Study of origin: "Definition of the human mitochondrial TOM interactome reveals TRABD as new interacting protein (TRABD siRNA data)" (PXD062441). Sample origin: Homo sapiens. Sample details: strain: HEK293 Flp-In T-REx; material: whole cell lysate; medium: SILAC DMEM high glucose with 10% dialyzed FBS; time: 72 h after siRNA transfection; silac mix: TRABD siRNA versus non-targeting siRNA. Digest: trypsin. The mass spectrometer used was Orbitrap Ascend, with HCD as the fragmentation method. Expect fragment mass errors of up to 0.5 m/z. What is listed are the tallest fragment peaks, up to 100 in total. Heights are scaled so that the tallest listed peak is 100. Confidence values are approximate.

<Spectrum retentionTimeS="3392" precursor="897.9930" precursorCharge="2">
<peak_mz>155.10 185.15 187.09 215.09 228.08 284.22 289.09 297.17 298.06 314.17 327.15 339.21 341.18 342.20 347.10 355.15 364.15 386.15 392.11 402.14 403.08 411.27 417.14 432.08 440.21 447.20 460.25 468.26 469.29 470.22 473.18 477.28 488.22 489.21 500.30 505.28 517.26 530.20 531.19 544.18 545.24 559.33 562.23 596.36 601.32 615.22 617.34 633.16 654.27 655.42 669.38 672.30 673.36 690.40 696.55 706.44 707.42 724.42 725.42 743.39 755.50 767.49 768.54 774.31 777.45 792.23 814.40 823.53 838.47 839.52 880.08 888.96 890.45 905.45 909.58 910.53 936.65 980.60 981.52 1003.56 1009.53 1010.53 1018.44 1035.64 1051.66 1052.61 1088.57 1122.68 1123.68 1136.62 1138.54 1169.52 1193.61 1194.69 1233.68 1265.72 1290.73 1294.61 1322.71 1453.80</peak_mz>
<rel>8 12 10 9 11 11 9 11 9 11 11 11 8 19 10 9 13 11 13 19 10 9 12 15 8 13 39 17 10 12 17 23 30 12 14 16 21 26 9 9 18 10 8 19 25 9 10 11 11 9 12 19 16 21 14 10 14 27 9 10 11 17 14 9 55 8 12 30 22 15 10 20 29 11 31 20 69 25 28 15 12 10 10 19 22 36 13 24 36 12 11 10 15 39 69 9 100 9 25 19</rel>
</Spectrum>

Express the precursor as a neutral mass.
1793.971 Da = 2 × (m/z − 1.00728).

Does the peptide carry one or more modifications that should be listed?
Yes. The peptide carries the following: a heavy SILAC label on K17.

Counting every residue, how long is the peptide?
Its length is 17 residues.

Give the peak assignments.
155.10 -> y1+, 228.08 -> b3+, 314.17 -> a4+, 339.21 -> y3+, 342.20 -> b4+, 468.26 -> y4+, 477.28 -> a5+, 488.22 -> b5-NH3+, 489.21 -> b5-NH3+ isotope, 505.28 -> b5+, 544.18 -> b6-H2O+, 545.24 -> b6-NH3+, 562.23 -> b6+, 596.36 -> y5+, 617.34 -> y11++, 706.44 -> y6-H2O+, 707.42 -> y6-NH3+, 724.42 -> y6+, 725.42 -> y6+ isotope, 743.39 -> b8-NH3+, 823.53 -> y7+, 888.96 -> prec-H2O++, 936.65 -> y8+, 1035.64 -> y9+, 1136.62 -> y10+, 1233.68 -> y11+, 1290.73 -> y12+, 1453.80 -> y13+

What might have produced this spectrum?
LGGNYGPTVLVQQEALK[Label:13C(6)15N(2)] (almost certain)

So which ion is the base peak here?
m/z 1290.73 is assigned as y12+, that is, the last 12 residues (GPTVLVQQEALK), charge 1+.

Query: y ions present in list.
y1, y3, y4, y5, y6, y7, y8, y9, y10, y11, y12 and y13.

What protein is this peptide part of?
Branched-chain-amino-acid aminotransferase, mitochondrial (BCAT2, O15382), residues 230 to 246.